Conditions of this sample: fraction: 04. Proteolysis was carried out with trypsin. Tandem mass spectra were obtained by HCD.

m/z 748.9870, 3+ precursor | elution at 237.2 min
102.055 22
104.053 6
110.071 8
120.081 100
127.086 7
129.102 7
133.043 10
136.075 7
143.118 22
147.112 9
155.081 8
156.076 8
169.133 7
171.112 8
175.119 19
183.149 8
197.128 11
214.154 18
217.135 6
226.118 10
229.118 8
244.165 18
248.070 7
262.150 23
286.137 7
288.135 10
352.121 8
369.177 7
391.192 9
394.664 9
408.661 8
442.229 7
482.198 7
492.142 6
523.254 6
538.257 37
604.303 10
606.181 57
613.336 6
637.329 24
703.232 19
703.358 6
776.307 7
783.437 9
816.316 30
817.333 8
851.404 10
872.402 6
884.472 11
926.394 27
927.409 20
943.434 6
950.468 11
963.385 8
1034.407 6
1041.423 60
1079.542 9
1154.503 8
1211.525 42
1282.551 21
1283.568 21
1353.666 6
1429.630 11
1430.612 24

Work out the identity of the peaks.
175.119  y_1 +R
262.150  y_2 +S
391.192  y_3 +E
538.257  y_4 +F
637.329  y_5 +V
926.394  y_7 +C[+57.0215]E
1041.423  y_8 +D
1154.503  y_9 +I
1211.525  y_10 +G
1282.551  y_11 +A
1429.630  y_12 +F
248.070  b_2 +C[+57.0215]S
492.142  b_4 +ED
606.181  b_5 +N
703.232  b_6 +P
816.316  b_7 +L
963.385  b_8 +F
1034.407  b_9 +A
133.043  a_1
143.118  int(GI-28)
171.112  int(GI)
229.118  int(ID)
286.137  int(GID)
102.055  E immonium
120.081  F immonium

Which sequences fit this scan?
  C[+57.0215]SEDNPLFAGIDC[+57.0215]EVFESR 0.99

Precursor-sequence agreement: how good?
Computed m/z 748.9894, giving -3.2 ppm error.